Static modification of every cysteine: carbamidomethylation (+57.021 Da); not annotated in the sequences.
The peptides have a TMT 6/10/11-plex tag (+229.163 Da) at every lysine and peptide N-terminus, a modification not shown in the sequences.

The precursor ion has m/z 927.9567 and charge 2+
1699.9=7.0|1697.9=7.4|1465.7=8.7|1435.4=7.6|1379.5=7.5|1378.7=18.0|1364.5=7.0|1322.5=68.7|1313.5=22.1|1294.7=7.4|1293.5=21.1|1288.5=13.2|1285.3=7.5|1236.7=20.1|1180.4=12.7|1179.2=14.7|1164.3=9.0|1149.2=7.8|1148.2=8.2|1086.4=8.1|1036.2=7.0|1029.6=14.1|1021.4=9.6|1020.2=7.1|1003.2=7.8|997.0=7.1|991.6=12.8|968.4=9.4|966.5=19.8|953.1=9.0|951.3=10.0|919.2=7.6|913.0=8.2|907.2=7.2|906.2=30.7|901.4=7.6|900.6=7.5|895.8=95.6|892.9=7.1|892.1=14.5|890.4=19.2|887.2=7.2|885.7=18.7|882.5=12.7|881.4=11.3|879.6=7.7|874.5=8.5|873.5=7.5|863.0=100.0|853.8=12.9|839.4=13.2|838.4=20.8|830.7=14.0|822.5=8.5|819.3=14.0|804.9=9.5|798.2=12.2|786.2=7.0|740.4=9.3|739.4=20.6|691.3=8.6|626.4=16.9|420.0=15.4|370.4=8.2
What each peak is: [(1293.5, "y10"), (890.4, "b6"), (819.3, "b5"), (1465.7, "y12"), (691.3, "b4"), (1003.2, "b7"), (873.5, "b6-NH3"), (1294.7, "y10 M+1"), (1364.5, "y11")]
Best hit: CTAEQALQCEFLR
Certainty: 90%
Monoisotopic mass: 1853.8967 Da; Share of listed intensity explained: 10%; From protein: Cyclin-dependent kinase 13 (CDK13, Q14004)

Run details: The sample was taken from Homo sapiens. The sample: run type: fraction series; material: hiPSC-derived pancreatic endocrine cells and adult pancreatic islets (mixed in TMT pool); extract: basic pH reversed-phase peptide fraction. The sample was digested using trypsin. The peptide ions were fragmented by CID; the mass spectrometer was Orbitrap Fusion. Fragment masses are of low resolution, good to about 0.5 m/z.